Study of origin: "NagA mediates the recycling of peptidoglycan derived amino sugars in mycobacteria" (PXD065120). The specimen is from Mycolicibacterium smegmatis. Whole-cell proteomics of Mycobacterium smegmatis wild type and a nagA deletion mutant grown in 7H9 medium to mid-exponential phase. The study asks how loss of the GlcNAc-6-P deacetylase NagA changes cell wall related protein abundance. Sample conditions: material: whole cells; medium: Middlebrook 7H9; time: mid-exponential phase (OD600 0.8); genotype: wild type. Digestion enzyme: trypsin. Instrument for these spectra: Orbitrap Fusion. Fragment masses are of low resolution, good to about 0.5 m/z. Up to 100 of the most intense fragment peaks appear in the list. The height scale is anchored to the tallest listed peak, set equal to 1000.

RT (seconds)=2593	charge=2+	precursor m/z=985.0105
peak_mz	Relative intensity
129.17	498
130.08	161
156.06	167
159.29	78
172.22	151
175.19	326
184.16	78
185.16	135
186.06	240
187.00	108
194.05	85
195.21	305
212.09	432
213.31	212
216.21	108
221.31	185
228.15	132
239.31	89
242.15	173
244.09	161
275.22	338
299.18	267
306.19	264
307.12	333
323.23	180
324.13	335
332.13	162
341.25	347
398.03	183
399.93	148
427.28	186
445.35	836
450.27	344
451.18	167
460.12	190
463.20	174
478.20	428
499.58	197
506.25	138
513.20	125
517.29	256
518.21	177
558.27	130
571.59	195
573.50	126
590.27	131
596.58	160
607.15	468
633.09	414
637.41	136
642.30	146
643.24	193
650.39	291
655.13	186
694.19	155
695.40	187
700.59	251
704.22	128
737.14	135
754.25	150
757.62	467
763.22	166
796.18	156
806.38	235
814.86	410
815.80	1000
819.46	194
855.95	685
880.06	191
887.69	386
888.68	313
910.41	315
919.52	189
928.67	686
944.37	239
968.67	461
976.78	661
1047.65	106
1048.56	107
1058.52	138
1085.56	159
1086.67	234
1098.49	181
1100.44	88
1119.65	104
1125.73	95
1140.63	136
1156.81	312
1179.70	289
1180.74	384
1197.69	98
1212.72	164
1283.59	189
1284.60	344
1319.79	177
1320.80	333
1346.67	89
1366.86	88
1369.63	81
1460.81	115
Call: NPEHGDYATNLALQLGKK (prob. 99%)
Modified residues: none; Molecular formula: C86H137N25O28; Precursor error: -0.0 ppm; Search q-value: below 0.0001; Source protein: Arginine--tRNA ligase (argS, Q9X5M0); Position in protein: 39-56; Precursor neutral mass: 1968.006 Da; Residues whose order the peaks leave open: N1-P2, G5-D6, T9-L11
Labelled peaks:
* 129.17 = y1-H2O
* 184.16 = a2
* 194.05 = b2-H2O
* 212.09 = b2
* 275.22 = y2
* 323.23 = b3-H2O
* 324.13 = b3-NH3
* 332.13 = y3
* 341.25 = b3
* 427.28 = y4-H2O
* 445.35 = y4
* 450.27 = a4
* 460.12 = b4-H2O
* 478.20 = b4
* 517.29 = b5-H2O
* 573.50 = y5
* 650.39 = b6
* 757.62 = y7
* 814.86 = y15²⁺
* 1085.56 = y10
* 1156.81 = y11
* 1283.59 = b12
* 1319.79 = y12